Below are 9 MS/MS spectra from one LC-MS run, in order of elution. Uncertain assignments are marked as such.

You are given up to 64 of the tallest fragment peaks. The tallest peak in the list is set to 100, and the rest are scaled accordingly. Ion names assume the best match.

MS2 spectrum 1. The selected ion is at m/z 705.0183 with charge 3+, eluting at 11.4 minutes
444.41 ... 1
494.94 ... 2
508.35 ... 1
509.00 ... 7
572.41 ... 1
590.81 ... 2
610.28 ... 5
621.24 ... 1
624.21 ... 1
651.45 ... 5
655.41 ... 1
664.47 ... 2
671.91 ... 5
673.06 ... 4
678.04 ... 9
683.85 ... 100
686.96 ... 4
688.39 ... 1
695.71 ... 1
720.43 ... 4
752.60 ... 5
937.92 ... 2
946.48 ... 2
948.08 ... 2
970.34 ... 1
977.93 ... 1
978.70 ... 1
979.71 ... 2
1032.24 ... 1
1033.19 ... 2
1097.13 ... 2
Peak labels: b(5)^2 at 509.00 | y(5) at 610.28 | b(9)^2 at 752.60
Match: [TMT6plex]-GEK[TMT6plex]NEPQM[Oxidation]DSNYAR
Assignment confidence: good

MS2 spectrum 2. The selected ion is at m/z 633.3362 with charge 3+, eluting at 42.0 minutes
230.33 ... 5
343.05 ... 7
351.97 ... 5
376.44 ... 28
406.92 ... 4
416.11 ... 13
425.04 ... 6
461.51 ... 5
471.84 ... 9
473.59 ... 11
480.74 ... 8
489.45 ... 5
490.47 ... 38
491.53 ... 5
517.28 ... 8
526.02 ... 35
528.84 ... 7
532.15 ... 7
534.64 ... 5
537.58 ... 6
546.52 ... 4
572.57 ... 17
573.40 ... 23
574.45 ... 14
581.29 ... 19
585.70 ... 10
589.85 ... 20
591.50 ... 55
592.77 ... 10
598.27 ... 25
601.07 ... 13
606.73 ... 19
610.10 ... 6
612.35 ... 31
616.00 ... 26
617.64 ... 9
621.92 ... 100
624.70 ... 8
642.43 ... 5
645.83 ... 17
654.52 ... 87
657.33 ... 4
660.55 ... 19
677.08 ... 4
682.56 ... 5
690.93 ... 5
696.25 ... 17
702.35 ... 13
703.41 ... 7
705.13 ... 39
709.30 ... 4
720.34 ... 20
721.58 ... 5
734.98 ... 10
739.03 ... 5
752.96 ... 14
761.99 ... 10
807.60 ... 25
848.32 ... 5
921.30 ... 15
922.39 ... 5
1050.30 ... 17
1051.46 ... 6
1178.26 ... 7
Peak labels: y(1) at 376.44 | y(5)^2 at 425.04 | b(6)^2 at 461.51 | y(6)^2 at 489.45 | y(2) at 490.47 | y(2) iso1 at 491.53 | b(7)^2 at 526.02 | y(7)-18^2 at 537.58 | y(7)^2 at 546.52 | b(3) at 573.40 | b(8)^2 at 589.85 | y(3) at 591.50 | b(4)-18 at 642.43 | b(9)^2 at 654.52 | b(4) at 660.55 | b(10)-18^2 at 696.25 | b(10)^2 at 705.13 | y(10)^2 or y(4) at 720.34 | b(11)-18^2 at 752.96 | b(5) at 807.60
Match: [TMT6plex]-ETLSFNEQETNK[TMT6plex]
Assignment confidence: firm

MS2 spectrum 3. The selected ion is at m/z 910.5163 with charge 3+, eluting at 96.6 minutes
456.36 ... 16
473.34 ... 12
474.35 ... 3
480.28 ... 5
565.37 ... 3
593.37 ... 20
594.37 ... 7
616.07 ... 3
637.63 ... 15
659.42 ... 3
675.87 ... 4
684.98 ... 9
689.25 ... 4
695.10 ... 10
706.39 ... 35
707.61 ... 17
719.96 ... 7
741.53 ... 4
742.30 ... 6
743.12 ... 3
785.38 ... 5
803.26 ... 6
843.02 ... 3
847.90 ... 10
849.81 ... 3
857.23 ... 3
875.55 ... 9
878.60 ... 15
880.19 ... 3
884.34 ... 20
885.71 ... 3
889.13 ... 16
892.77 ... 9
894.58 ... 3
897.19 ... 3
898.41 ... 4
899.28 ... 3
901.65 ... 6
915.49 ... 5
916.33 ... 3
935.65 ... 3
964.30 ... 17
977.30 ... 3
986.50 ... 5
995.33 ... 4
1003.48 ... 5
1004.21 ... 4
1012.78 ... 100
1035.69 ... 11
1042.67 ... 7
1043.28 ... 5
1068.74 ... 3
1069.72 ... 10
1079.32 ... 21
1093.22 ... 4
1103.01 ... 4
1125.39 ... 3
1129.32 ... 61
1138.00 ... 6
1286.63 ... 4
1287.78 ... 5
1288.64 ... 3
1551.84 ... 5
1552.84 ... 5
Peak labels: y(2)-17 at 456.36 | y(2) at 473.34 | y(2) iso1 at 474.35 | b(2) at 480.28 | a(3) at 565.37 | b(3) at 593.37 | b(3) iso1 at 594.37 | y(4) at 689.25 | y(8)^2 at 695.10 | b(4) at 706.39 | y(12)^2 at 915.49 | b(13)^2 or y(13)^2 at 964.30 | y(14)^2 at 1012.78 | b(16)^2 at 1129.32
Match: [TMT6plex]-SYLLPPPQTDDK[TMT6plex]INSEPK[TMT6plex]
Assignment confidence: firm

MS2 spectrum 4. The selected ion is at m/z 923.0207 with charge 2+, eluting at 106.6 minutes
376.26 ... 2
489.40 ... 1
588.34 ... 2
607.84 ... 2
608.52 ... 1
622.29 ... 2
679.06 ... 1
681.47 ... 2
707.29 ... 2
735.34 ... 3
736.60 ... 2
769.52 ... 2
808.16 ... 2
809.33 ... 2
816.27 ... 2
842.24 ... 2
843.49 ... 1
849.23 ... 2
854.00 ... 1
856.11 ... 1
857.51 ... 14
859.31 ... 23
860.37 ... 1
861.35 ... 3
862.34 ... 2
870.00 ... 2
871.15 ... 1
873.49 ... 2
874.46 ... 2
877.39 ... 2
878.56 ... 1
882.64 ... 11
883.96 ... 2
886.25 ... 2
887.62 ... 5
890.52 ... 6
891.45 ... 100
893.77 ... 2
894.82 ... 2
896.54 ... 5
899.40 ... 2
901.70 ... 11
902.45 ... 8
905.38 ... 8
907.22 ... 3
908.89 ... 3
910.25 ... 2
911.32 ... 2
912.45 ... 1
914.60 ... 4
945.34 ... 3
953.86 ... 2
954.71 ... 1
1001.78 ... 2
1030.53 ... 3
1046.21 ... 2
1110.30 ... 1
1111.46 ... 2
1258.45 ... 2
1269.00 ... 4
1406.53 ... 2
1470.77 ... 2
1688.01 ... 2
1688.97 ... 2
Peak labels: y(3) at 588.34 | b(5) at 882.64
Match: [TMT6plex]-TQYIFNNM[Oxidation]VLK[TMT6plex]
Assignment confidence: good

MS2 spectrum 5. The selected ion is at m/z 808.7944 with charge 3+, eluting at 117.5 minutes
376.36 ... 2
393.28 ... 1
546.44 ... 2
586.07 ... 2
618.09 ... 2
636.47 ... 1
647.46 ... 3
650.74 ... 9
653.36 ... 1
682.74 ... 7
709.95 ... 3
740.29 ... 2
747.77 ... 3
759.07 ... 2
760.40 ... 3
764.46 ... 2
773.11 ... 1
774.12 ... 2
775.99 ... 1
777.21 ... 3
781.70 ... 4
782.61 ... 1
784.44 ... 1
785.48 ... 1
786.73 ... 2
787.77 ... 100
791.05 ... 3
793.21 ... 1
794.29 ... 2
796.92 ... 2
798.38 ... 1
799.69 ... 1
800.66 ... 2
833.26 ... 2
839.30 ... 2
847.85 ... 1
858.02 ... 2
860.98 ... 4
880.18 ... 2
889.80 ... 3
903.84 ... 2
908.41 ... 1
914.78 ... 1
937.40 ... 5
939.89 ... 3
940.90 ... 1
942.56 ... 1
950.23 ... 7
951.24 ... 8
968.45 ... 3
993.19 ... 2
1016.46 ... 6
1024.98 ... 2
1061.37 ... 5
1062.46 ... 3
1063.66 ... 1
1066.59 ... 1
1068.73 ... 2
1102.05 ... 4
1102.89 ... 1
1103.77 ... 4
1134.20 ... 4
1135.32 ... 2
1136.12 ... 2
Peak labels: y(3) at 546.44 | y(4) at 647.46 | y(5) at 760.40 | b(12)^2 at 939.89
Match: [TMT6plex]-M[Oxidation]LEEK[TMT6plex]EEPGFLTGLK[TMT6plex]
Assignment confidence: good

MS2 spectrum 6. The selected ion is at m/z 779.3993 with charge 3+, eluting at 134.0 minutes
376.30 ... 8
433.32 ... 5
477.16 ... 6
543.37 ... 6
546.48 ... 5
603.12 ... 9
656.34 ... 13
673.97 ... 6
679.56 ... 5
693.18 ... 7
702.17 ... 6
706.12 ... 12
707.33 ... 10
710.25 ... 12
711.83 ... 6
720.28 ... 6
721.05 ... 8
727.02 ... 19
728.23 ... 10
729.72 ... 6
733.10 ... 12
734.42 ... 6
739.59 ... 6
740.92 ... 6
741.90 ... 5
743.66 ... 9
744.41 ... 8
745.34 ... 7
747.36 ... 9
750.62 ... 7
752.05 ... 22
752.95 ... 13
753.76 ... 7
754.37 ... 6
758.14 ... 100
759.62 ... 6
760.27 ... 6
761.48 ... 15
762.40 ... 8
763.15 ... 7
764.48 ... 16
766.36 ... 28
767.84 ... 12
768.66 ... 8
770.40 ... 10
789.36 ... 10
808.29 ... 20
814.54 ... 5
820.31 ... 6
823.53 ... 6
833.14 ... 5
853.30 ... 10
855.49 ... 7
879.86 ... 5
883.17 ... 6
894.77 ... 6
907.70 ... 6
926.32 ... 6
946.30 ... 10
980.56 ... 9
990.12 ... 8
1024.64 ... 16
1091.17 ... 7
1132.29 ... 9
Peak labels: b(3) at 543.37 | y(10)^2 at 603.12 | b(4) at 656.34 | b(10)^2 at 673.97 | y(6) at 766.36 | y(7) at 853.30 | b(15)^2 at 980.56
Match: [TMT6plex]-DVVLPTYDITHSM[Oxidation]LEAMR
Assignment confidence: tentative
Also possible: [TMT6plex]-DVVLPTYDITHSMLEAM[Oxidation]R - speculative
Too few site-determining ions to place the modification firmly.

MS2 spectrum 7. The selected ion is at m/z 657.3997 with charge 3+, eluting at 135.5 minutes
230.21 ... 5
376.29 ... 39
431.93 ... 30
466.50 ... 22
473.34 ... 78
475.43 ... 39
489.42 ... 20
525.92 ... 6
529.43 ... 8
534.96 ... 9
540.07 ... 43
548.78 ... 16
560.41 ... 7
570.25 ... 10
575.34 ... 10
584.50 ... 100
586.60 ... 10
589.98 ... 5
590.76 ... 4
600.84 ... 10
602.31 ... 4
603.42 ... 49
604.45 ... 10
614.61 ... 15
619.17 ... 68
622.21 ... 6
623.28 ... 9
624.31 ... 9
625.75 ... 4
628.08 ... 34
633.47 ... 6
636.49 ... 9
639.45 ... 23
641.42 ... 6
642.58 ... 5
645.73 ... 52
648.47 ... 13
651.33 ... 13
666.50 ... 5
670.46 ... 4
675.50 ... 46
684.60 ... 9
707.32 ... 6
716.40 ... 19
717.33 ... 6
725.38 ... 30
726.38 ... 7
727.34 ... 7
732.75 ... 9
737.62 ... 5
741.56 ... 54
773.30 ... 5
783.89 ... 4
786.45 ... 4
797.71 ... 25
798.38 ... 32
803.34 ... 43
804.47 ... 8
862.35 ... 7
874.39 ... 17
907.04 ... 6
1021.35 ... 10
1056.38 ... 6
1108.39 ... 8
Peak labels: y(1) at 376.29 | b(6)^2 at 431.93 | b(7)^2 at 475.43 | y(2) at 489.42 | b(3) at 529.43 | b(8)^2 at 548.78 | b(9)-18^2 at 575.34 | b(9)^2 at 584.50 | y(3) at 603.42 | y(3) iso1 at 604.45 | y(9)^2 at 623.28 | b(10)^2 at 628.08 | parent-18^3 at 651.33 | b(11)-18^2 at 675.50 | b(11)^2 at 684.60 | b(5)-18 at 707.32 | y(4) at 716.40 | y(4) iso1 at 717.33 | b(5) at 725.38 | b(5) iso1 at 726.38 | b(12)^2 at 741.56 | y(5)-17 at 786.45 | b(13)^2 at 798.38 | y(5) at 803.34 | y(5) iso1 at 804.47 | b(6) at 862.35 | y(6) at 874.39 | y(7) at 1021.35 | y(8) at 1108.39
Match: [TMT6plex]-ISVPVHSFASLNIK[TMT6plex]
Assignment confidence: firm

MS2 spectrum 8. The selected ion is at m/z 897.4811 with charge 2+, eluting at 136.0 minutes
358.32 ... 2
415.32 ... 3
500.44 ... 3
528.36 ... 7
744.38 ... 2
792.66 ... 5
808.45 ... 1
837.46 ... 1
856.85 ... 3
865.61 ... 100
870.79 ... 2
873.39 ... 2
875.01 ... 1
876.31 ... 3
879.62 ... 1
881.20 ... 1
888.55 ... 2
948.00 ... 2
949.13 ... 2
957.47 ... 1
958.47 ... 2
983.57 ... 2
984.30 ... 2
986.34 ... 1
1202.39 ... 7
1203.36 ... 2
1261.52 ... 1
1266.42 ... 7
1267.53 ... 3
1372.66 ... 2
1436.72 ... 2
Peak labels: b(2) at 415.32 | a(3) at 500.44 | b(3) at 528.36 | y(11) at 1266.42 | y(11) iso1 at 1267.53
Match: [TMT6plex]-QGLPFTIFQGGM[Oxidation]PR
Assignment confidence: good

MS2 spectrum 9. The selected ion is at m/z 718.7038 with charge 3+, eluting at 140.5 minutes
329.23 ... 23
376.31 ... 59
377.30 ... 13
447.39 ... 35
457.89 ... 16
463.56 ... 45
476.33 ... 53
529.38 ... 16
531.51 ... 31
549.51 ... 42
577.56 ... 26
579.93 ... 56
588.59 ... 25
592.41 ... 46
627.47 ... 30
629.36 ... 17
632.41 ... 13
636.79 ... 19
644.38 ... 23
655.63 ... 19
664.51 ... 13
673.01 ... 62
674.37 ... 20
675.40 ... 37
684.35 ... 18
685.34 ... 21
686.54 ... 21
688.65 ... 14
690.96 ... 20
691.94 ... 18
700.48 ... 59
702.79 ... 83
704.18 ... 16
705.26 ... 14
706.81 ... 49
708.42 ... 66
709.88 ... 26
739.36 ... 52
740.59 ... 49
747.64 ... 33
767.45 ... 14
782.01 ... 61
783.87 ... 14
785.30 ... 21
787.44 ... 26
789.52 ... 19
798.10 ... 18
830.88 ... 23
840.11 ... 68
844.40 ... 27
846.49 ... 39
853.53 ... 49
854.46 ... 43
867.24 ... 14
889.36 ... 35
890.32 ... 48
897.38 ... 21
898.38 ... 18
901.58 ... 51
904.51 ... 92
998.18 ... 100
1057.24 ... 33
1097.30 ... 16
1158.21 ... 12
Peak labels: y(3) at 329.23 | y(4) at 476.33 | b(3) at 531.51 | y(11)^2 at 549.51 | y(5) at 577.56 | b(4) at 588.59 | b(10)^2 at 627.47 | y(12)^2 at 629.36 | b(12)-18^2 at 675.40 | b(12)^2 at 684.35 | b(5) at 685.34 | y(15)^2 at 783.87 | y(7) at 787.44 | b(14)^2 at 789.52 | b(15)^2 at 840.11 | y(8) at 844.40 | b(7) or y(18)^2 at 897.38 | y(9) at 901.58
Match: [TMT6plex]-MAVGPPDC[Carbamidomethyl]PVGGPLTFPGR
Assignment confidence: firm

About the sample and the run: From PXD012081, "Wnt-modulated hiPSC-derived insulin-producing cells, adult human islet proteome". This one is from Homo sapiens. Recorded for this sample: run type: fraction series; material: hiPSC-derived pancreatic endocrine cells and adult pancreatic islets (mixed in TMT pool); extract: basic pH reversed-phase peptide fraction. enzyme=trypsin. Acquisition: CID on Orbitrap Fusion. Fragments were measured at unit resolution, so match them within 0.5 m/z.